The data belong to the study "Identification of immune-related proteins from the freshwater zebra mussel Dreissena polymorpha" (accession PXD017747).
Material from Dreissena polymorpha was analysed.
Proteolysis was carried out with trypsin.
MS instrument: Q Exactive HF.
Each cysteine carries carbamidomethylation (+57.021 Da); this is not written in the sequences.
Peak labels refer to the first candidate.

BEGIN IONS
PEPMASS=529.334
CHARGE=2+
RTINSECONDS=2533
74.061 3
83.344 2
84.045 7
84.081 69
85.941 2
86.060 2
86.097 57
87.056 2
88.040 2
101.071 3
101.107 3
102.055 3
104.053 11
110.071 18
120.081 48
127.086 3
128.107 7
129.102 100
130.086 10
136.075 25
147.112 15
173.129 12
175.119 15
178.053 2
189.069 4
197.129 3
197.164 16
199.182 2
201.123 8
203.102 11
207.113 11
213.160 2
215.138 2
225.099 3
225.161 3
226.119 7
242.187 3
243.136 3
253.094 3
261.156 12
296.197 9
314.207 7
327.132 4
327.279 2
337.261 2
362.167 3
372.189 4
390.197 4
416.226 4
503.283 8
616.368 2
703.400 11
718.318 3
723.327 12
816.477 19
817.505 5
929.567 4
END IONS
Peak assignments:
147.112	y1 +K
261.156	y2 +N
390.197	y3 +E
503.283	y4 +L
616.368	y5 +L
703.400	y6 +S
816.477	y7 +I
929.567	y8 +I
242.187	b2 +KI
129.102	y1-H2O
130.086	y1-NH3
372.189	y3-H2O
225.161	b2-NH3
337.261	b3-H2O
101.107	a1
327.279	a3
296.197	internal-IIS-H2O
314.207	internal-IIS
84.045	imm E-H2O
84.081	imm K-NH3
86.097	imm L/I
87.056	imm N
102.055	imm E
Likeliest peptide: KIISLLENK
Assignment confidence: 99%
Intensity explained: 58%
Backbone bonds with an ion: 8 of 8
Precursor neutral mass: 1056.653 Da
Residues the ladder does not order: none